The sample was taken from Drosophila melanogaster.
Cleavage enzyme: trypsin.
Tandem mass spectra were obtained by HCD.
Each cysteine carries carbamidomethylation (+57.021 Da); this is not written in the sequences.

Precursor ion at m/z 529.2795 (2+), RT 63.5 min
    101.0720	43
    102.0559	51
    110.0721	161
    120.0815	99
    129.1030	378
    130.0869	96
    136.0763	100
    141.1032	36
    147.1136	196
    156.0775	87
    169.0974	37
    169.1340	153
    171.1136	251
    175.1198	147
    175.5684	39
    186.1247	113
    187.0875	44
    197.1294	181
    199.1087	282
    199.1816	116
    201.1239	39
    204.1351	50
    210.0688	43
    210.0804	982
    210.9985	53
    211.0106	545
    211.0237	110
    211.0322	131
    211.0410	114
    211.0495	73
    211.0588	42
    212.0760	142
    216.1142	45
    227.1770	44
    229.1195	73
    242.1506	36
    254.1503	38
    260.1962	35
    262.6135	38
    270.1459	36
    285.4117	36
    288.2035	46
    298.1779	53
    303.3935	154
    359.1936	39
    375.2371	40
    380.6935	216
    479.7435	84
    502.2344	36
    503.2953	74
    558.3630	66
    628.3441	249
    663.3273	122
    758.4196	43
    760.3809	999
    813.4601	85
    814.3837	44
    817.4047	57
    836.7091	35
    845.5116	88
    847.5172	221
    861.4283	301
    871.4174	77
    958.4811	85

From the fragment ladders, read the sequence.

A precursor at m/z 529.2795 with charge 2+ means a neutral mass of 1056.544 Da.

From a start of water plus a proton (19.018), the y ions read from the C-terminal end:
y1 175.1198: +156.1020 = R
y2 288.2035: +113.0837 = L/I
y3 375.2371: +87.0336 = S
y4 503.2953: +128.0582 = Q
y5 663.3273: +160.0320 = C(+57.02)
y6 760.3809: +97.0536 = P
y7 861.4283: +101.0474 = T
y8 958.4811: +97.0528 = P
Interval from the last y ion to the full peptide (MH+): 99.07 = V

b series, N-terminal residue first, counted from a proton (1.007):
b2 197.1294: +196.1221 = possibly P + V
b3 298.1779: +101.0485 = T

The peptide in the match is VPTPCQSLR, at 1056.539 Da by calculation. Caveat: nothing in these steps tells L from I.

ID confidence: secure
Annotated peaks:
  101.0720 Imm-Q
  169.1340 a2
  175.1198 y1
  197.1294 b2
  288.2035 y2
  298.1779 b3
  375.2371 y3
  380.6935 y6^2+
  479.7435 y8^2+
  503.2953 y4
  663.3273 y5
  760.3809 y6
  861.4283 y7
  958.4811 y8